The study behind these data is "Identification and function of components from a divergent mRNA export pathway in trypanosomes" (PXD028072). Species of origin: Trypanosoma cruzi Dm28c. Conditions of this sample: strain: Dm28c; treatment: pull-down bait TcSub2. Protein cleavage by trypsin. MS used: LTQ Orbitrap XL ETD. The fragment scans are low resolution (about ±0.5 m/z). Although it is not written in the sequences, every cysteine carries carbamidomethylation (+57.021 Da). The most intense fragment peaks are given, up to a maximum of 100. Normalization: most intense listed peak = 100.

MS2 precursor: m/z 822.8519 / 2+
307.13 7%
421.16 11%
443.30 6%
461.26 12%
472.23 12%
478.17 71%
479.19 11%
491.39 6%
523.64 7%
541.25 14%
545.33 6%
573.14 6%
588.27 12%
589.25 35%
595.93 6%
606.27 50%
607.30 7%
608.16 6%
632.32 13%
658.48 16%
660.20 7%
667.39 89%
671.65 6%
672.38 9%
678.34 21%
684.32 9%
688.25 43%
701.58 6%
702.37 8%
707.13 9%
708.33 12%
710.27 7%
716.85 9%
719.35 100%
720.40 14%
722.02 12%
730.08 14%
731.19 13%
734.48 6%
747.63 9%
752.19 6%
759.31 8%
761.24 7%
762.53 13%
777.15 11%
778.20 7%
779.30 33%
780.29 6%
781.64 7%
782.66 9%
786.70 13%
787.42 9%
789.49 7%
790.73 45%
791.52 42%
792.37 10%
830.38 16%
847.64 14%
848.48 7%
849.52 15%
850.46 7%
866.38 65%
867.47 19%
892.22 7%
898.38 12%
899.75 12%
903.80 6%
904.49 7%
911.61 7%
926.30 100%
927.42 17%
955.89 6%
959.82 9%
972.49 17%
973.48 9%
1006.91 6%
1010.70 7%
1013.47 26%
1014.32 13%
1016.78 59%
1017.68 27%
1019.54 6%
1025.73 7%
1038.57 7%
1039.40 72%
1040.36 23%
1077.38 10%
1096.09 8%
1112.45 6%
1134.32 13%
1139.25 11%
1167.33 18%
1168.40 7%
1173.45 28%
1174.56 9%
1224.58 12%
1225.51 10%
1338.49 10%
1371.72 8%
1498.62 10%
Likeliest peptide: [Gln->pyro-Glu]-QTVCCFFLQGNCK
Estimated probability: 99%
Mods: cyclisation to pyroglutamate on the N-terminus
Formula: C70H105N19O21S3
Theoretical neutral mass: 1643.6895 Da
Explained intensity: 54%
Backbone bonds with an ion: 11 of 12
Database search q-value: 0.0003
Observed mass: 1643.689 Da
Fragment annotation:
y6: 719.35
b7: 926.30
y10++: 667.39
b8: 1039.40
y4: 478.17
y7: 866.38
y5: 606.27
y5-NH3: 589.25
b6: 779.30
y9: 1173.45
y8: 1013.47
b8 M+1: 1040.36
y7 M+1: 867.47
b9: 1167.33
b7 M+1: 927.42
y6 M+1: 720.40
b5: 632.32
y8 M+1: 1014.32
b4: 472.23
b10: 1224.58
y5-H2O: 588.27
y3: 421.16
y4 M+1: 479.19
b10 M+1: 1225.51
b12: 1498.62
b11: 1338.49
y9 M+1: 1174.56
y11++: 716.85
y6-NH3: 702.37
y5 M+1: 607.30
b9 M+1: 1168.40
b6-H2O: 761.24
y2: 307.13
b6 M+1: 780.29